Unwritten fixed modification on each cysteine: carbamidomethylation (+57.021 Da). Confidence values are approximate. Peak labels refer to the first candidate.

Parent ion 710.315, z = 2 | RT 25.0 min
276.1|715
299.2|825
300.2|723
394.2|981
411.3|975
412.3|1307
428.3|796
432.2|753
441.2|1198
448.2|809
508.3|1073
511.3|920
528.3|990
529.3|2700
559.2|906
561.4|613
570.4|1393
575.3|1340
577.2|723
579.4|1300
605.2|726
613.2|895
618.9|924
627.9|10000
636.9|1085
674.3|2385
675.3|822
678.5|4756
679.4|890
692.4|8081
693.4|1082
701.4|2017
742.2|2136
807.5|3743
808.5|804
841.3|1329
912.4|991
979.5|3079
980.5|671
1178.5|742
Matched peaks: {"y3+ +CDF": 441.2, "y5+ +GD": 613.2, "y6+ +E": 742.2, "y7+ +V": 841.3, "y8+ +A": 912.4, "y10+ +EH": 1178.5, "b4+": 508.3, "b5+ +A": 579.4, "b6+ +V": 678.5, "b7+ +E": 807.5, "b9+ +GD": 979.5, "b10++ +C": 570.4, "b11++ +D": 627.9, "b5-H2O+": 561.4, "prec-H2O++": 701.4, "b6+ M+1": 679.4, "b7+ M+1": 808.5, "b9+ M+1": 980.5}
Assignment: LKEHAVEGDCDF - confident, 99%
Chemical formula: C60H90N16O22S
Monoisotopic mass: 1418.6136 Da
Matched intensity: 55%
Bond coverage: 8 of 11
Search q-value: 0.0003
Species: Homo sapiens
Neutral mass: 1418.615 Da
Specificity: one end was not made by the enzyme
Order not shown by the fragments: L1-K2, E3-H4, G8-D9

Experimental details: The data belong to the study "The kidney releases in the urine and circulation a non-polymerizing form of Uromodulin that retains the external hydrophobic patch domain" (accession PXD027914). The sample derives from Homo sapiens. Recorded for this sample: method: Orbitrap Fusion Lumos, chymotrypsin digest, CID. Digest: chymotrypsin. The technique used to fragment the peptides was CID. The fragment scans are low resolution (about ±0.5 m/z).